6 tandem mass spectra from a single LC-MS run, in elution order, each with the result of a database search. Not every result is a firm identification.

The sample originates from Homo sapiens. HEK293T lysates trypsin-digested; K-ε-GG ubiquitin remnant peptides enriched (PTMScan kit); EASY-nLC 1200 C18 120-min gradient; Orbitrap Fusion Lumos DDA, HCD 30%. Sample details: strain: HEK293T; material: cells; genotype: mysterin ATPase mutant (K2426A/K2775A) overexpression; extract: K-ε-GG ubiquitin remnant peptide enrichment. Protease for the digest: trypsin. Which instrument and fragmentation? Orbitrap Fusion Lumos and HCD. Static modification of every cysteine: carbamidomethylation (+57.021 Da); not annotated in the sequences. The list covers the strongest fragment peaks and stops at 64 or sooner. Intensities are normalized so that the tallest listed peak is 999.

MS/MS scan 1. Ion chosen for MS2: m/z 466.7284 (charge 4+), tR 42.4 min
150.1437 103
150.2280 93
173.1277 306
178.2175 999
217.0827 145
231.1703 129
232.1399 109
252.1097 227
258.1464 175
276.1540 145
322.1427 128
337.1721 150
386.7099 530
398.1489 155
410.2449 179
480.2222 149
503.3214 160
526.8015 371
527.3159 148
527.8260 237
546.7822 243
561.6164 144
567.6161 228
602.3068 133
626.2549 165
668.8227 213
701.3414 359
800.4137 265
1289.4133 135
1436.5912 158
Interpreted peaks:
y2 +EK 276.15
y4 +KV 503.32
y8++ 546.78
y10++ +DE 668.82
y13+++ +NHI 567.62
b5++ 322.14
y2-H2O 258.15
y9-H2O++ 602.31
b3-NH3 398.15
b5-NH3 626.25
int. NHID 480.22
Plausible peptides:
* YNHIDESEMK[+114.0429]KVEK - fair, 75%
* YNHIDESEMKK[+114.0429]VEK - speculative, 15%
The site of the modification is ambiguous.
Organism: Homo sapiens

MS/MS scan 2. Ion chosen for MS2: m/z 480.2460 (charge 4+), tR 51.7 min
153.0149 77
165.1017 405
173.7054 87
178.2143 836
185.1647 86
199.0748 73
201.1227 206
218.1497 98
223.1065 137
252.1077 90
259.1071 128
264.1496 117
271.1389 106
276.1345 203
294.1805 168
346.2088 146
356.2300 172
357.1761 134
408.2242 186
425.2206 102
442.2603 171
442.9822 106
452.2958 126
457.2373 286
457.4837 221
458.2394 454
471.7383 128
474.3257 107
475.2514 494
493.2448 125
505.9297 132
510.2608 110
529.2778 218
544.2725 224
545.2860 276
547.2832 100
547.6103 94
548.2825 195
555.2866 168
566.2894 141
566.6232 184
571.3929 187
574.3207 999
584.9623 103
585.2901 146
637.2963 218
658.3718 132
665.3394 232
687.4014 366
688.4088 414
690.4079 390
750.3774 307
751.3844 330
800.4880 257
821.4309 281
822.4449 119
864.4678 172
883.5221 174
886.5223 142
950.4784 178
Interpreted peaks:
y2 +FK 294.18
y3 +N 408.22
y4 +H 545.29
y5 +I 658.37
y6 +Y 821.43
y7 +E 950.48
y8++ +H 544.27
y10++ +LE 665.34
y12+++ +AK[+114.0429] 548.28
b2 +FQ 276.13
b2-NH3 259.11
Plausible peptides:
* FQAK[+114.0429]LEHEYIHNFK - firm, 99%
Modifications: a diglycine remnant of ubiquitin on K4; Formula: C89H128N24O24; Intensity explained: 17%; Bonds covered: 9 of 13

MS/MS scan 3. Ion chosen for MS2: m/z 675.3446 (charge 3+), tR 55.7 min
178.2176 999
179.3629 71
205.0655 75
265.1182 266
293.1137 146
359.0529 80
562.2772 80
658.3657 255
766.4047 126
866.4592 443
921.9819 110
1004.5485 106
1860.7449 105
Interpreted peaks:
y11++ 658.37
y13++ +TD 766.40
y15++ +SL 866.46
b2 +YE 293.11
y16-H2O++ 921.98
a2 265.12
Plausible peptides:
* YESLTDPSKLDSGK[+114.0429]ELK - speculative, 30%
* YESLTDPSK[+114.0429]LDSGKELK - speculative, 20%
* YESLTDPSKLDSGKELK[+114.0429] - speculative, 5%
The site of the modification is ambiguous.

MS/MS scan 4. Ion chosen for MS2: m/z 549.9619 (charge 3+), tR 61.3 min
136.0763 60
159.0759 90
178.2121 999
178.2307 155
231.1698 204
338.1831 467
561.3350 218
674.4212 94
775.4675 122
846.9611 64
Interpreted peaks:
y5 561.34
y6 +L 674.42
y7 +T 775.47
a2 159.08
Plausible peptides:
* GESSGK[+114.0429]NVTLPAVFK - tentative, 60%

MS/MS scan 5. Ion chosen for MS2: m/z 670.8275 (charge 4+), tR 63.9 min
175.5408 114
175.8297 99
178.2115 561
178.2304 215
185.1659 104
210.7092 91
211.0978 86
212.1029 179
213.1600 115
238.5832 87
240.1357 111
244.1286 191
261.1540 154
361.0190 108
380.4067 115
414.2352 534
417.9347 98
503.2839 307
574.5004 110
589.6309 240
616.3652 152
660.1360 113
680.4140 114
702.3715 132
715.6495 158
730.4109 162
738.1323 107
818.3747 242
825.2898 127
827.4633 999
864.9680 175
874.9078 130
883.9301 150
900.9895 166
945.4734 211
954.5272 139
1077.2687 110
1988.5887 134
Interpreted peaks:
y2 +NK 261.15
y4 +LE 503.28
y5 +I 616.37
y6 +N 730.41
y7 +P 827.46
y7++ 414.24
b15++ 818.37
y2-NH3 244.13
b2-H2O 240.14
Plausible peptides:
* EKYGK[+114.0429]DATNVGDEGGFAPNILENK - fair, 75%
* EK[+114.0429]YGKDATNVGDEGGFAPNILENK - speculative, 10%
The site of the modification is ambiguous.
Organism: Homo sapiens

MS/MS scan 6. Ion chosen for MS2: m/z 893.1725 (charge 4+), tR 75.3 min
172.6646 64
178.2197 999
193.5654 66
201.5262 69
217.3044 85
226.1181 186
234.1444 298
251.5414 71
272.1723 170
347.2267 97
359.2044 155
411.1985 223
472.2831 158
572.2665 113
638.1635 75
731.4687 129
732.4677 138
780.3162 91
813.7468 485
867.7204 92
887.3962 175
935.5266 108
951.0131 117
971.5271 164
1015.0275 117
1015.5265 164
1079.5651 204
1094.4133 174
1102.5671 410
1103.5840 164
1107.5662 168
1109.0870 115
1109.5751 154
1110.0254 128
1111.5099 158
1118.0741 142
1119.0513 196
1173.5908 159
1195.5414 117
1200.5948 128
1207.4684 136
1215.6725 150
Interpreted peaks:
y2 +SK 234.14
y3 +I 347.23
y7 731.47
y9 +GM[+15.9949] 935.53
y11 +GS 1079.57
y23++ 1118.07
b4 572.27
b9 1207.47
b21++ 1195.54
y23-H2O++ 1109.09
y23-NH3++ 1109.58
y24-NH3++ 1173.59
Plausible peptides:
* K[+114.0429]EAESCDCLQGFQLTHSLGGGTGSGM[+15.9949]GTLLISK - tentative, 45%
* K[+114.0429]EAESCDCLQGFQLTHSLGGGTGSGM[+15.9949]GTLLLSK - tentative, 45%
These differ only by I and L, which have the same mass.